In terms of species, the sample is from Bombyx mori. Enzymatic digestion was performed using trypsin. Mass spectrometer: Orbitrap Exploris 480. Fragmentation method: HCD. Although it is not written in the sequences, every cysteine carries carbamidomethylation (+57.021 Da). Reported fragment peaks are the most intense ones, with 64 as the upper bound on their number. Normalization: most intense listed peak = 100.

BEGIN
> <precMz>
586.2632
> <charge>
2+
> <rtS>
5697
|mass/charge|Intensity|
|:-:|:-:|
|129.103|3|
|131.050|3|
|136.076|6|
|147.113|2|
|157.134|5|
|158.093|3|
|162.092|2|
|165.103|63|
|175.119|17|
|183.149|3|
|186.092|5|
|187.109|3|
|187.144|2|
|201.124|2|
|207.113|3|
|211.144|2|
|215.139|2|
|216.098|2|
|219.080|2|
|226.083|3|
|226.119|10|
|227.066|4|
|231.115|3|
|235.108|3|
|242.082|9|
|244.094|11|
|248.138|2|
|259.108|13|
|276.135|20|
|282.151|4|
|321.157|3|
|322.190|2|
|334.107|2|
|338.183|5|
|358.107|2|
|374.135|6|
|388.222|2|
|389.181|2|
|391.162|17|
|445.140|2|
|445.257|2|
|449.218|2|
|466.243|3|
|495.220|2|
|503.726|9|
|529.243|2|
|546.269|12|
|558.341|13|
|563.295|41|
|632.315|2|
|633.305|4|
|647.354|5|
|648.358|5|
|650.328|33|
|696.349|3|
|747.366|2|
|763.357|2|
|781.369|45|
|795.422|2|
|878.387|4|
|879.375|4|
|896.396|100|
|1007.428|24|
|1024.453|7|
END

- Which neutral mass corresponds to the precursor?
  1170.512 Da = 2 × (m/z − 1.00728).

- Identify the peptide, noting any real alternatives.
  FQDMSPQYR, probability 0.99

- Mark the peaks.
  y_1 175.119 | y_2 338.183 | y_3 466.243 | y_4 563.295 | y_4(2+) 282.151 | y_5 650.328 | y_6 781.369 | y_7 896.396 | y_8 1024.453 | b_2 276.135 | b_3 391.162 | y_1-NH3 158.093 | y_2-NH3 321.157 | y_3-NH3 449.218 | y_4-NH3 546.269 | y_5-H2O 632.315 | y_5-NH3 633.305 | y_6-H2O 763.357 | y_7-H2O 878.387 | y_7-NH3 879.375 | y_8-NH3 1007.428 | y_8-H2O(2+) 503.726 | b_2-NH3 259.108 | b_3-NH3 374.135 | a_2 248.138 | internal QD-CO 216.098 | internal MS 219.080 | internal PQ 226.119 | internal QD 244.094 | internal DMS 334.107 | internal PQY 389.181 | Y immonium 136.076

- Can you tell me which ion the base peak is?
  The peak at m/z 896.396 comes from y_7, that is, the last 7 residues (DMSPQYR), charge 1+.